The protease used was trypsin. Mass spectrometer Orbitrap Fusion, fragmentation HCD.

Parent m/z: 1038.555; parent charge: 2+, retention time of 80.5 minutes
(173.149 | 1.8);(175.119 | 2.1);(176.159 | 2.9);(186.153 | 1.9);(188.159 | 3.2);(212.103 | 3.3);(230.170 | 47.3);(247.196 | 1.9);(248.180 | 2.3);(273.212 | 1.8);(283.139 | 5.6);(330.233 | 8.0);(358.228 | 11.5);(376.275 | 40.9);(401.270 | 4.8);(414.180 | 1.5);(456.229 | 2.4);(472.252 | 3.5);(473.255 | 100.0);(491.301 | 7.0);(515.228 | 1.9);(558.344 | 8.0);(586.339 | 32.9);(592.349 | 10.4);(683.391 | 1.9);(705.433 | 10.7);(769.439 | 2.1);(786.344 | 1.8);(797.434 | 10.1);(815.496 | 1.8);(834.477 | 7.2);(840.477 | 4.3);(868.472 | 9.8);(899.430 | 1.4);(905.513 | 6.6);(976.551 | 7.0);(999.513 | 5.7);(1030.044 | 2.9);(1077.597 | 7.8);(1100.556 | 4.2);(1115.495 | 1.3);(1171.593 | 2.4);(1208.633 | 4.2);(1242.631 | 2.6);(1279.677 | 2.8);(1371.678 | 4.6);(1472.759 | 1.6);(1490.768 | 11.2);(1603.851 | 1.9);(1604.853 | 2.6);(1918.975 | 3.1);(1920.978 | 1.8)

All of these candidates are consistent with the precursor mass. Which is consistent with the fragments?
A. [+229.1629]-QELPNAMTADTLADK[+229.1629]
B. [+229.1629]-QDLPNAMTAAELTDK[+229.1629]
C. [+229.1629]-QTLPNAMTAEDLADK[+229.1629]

Result: B, [+229.1629]-QDLPNAMTAAELTDK[+229.1629]. Matching b and y ions: 3 for A, 23 for B and 3 for C.

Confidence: almost certain
Interpreted peaks: internal PN 212.103 | whole tag 230.170 | internal PNA 283.139 | a1 330.233 | b1 358.228 | y1 376.275 | internal PNAM 414.180 | b2-NH3 456.229 | b2 473.255 | y2 491.301 | internal PNAMT 515.228 | a3 558.344 | b3 586.339 | y3 592.349 | b4 683.391 | y4 705.433 | a5 769.439 | b5 797.434 | y5 834.477 | a6 840.477 | b6 868.472 | y6 905.513 | y7 976.551 | b7 999.513 | prec-NH3++ 1030.044 | y8 1077.597 | b8 1100.556 | b9 1171.593 | y9 1208.633 | b10 1242.631 | y10 1279.677 | b11 1371.678 | y12-H2O 1472.759 | y12 1490.768 | y13 1603.851 | y13 13C 1604.853